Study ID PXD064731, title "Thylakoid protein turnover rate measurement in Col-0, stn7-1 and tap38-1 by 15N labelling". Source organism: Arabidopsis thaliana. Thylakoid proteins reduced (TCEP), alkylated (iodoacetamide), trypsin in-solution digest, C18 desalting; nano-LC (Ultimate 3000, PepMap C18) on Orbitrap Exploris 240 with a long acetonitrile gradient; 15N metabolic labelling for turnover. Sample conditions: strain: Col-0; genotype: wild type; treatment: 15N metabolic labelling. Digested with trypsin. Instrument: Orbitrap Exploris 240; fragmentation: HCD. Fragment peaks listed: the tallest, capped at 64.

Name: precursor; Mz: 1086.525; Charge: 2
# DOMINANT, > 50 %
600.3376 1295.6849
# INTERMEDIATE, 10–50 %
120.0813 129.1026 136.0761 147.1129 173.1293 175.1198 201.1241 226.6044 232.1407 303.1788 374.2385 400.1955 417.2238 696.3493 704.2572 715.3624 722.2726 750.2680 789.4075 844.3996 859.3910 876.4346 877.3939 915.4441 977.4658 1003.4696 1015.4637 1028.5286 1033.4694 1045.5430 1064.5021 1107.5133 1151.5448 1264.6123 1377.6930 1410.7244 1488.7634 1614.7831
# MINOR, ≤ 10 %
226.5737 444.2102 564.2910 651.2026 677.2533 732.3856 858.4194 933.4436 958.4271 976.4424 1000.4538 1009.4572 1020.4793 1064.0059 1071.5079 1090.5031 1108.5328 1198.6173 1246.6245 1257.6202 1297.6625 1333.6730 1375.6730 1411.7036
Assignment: SLAGDNGFDPLGLAEDPENLK
Confidence: 99%
Modified residues: none; Monoisotopic mass: 2171.0382 Da; Share of listed intensity explained: 44%; Bonds covered: 13 of 20
What each peak is: 120.0813 = immonium F; 129.1026 = y1-H2O; 147.1129 = y1; 173.1293 = a2; 201.1241 = b2; 374.2385 = y3; 444.2102 = b5; 600.3376 = y5; 715.3624 = y6; 844.3996 = y7; 915.4441 = y8; 977.4658 = y19-H2O++; 1028.5286 = y9; 1198.6173 = y11; 1257.6202 = b13; 1295.6849 = y12; 1410.7244 = y13; 1614.7831 = y15